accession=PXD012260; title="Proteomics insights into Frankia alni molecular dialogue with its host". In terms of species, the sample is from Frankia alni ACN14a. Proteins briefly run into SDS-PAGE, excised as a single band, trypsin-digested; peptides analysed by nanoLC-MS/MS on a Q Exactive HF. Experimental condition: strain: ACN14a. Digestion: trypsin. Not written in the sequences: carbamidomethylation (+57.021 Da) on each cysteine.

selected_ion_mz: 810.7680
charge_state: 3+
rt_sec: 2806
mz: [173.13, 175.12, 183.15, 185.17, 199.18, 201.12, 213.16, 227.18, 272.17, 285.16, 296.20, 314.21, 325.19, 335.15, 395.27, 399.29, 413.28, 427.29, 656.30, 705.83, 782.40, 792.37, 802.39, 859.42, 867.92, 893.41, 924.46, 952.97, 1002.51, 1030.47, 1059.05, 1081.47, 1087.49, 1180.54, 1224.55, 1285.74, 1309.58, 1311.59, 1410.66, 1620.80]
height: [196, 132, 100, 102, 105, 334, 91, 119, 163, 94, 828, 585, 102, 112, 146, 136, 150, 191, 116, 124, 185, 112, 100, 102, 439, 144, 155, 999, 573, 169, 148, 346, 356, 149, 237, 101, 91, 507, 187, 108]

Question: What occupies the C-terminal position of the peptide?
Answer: R (arginine).

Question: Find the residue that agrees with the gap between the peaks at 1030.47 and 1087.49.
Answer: The two peaks differ by 57.02; this matches glycine (G), residue mass 57.02.

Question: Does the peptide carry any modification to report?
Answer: No modifications to list.

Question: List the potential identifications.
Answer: LSLLVGINPIVSHGHTTSMSNPR [0.99]

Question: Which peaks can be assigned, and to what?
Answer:
173.13,a(2)+
175.12,y(1)+
185.17,int LV-CO
199.18,int LL-CO
201.12,b(2)+
213.16,int LV
227.18,int LL
272.17,y(2)+
285.16,int GIN
296.20,b(3)-H2O+
314.21,b(3)+
325.19,int INP
399.29,a(4)+
413.28,int SLLV
427.29,b(4)+
656.30,y(12)++
705.83,y(13)++
792.37,y(7)+
802.39,y(15)-NH3++
867.92,y(16)++
924.46,y(17)++
952.97,y(18)++
1002.51,y(19)++
1030.47,y(9)+
1059.05,y(20)++
1087.49,y(10)+
1224.55,y(11)+
1311.59,y(12)+
1410.66,y(13)+
1620.80,y(15)+

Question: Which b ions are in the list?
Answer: b2, b3 and b4.

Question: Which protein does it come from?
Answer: Dehydrogenase (FRAAL0440, Q0RTI3), residues 198 to 220.

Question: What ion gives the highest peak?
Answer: m/z 952.97 is due to y(18)++, that is, the last 18 residues (GINPIVSHGHTTSMSNPR), charge 2+.

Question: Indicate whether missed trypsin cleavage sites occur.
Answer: Zero.